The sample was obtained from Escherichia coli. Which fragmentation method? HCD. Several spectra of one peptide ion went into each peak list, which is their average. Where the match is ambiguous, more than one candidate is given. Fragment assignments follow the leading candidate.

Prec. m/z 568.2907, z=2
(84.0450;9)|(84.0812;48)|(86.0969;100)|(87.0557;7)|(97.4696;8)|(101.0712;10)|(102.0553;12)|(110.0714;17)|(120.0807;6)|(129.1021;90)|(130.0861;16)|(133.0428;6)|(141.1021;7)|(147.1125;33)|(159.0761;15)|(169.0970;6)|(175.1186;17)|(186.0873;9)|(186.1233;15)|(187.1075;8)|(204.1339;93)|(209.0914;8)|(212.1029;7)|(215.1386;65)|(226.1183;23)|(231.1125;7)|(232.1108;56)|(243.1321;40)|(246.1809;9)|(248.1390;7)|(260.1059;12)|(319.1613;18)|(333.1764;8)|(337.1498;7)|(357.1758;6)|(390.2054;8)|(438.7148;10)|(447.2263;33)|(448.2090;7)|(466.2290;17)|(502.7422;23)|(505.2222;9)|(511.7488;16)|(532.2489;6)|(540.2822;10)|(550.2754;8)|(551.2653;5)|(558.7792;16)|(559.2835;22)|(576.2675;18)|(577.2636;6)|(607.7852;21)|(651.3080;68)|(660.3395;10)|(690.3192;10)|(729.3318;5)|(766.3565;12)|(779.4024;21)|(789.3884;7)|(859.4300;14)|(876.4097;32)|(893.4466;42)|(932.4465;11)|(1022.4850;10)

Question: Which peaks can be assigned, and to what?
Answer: y1 +K at 147.1125, y2 +G at 204.1339, y3 +D at 319.1613, y4 +F at 466.2290, y6 +GQ at 651.3080, y7 +K at 779.4024, y7^2+ at 390.2054, y8 +N at 893.4466, y8^2+ at 447.2263, y9 +E at 1022.4850, y9^2+ at 511.7488, b2 +LE at 243.1321, b3 +N at 357.1758, b8 at 932.4465, y1-H2O at 129.1021, y1-NH3 at 130.0861, y2-H2O at 186.1233, y2-NH3 at 187.1075, y5-NH3 at 577.2636, y8-NH3^2+ at 438.7148, y9-H2O^2+ at 502.7422, a2 at 215.1386, prec-H2O^2+ at 559.2835, internal-GQ at 186.0873, imm(E-H2O) at 84.0450, imm(K-NH3) at 84.0812, imm(L/I) at 86.0969, imm(N) at 87.0557, imm(Q) at 101.0712, imm(E) at 102.0553, imm(F) at 120.0807

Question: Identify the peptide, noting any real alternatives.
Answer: LENKGQFDGK, 99%

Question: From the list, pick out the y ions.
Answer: y1, y2, y3, y4, y6, y7, y8 and y9.